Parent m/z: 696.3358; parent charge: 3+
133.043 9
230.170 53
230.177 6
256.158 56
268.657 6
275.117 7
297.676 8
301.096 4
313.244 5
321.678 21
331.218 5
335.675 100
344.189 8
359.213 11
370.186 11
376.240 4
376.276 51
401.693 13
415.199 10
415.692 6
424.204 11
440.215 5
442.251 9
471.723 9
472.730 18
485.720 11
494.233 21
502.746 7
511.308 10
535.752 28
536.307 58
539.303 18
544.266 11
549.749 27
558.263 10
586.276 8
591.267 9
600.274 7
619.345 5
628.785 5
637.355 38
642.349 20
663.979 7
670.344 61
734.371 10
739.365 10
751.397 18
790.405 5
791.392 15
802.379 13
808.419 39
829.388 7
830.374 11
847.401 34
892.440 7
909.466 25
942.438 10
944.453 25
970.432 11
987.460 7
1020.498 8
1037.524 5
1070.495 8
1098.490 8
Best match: (tmt)-EM(ox)PMC(cam)RQTGNTC(cam)K(tmt)
Probability correct: 55%
Lower-ranked matches: (tmt)-EMPM(ox)C(cam)RQTGNTC(cam)K(tmt), probability 45%
Protein: Synaptophysin (Syp, P07825)
Protein's organism: Rattus norvegicus
Ion assignments (best match): 376.276 y1, 536.307 y2, 268.657 y2²⁺, 637.355 y3, 751.397 y4, 808.419 y5, 909.466 y6, 1037.524 y7, 359.213 b1, 619.345 y3-H2O, 734.371 y4-NH3, 790.405 y5-H2O, 892.440 y6-NH3, 1020.498 y7-NH3, 442.251 b2-CH4SO, 539.303 b3-CH4SO, 670.344 b4-CH4SO, 830.374 b5-CH4SO, 331.218 a1, 133.043 imm. C(cam), 230.170 cleaved tag

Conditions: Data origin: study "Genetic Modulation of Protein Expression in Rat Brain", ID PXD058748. The analysed material came from Rattus norvegicus. Sample conditions: material: whole brain. Cleaved with trypsin. Note that the data were acquired on Orbitrap Fusion with HCD fragmentation.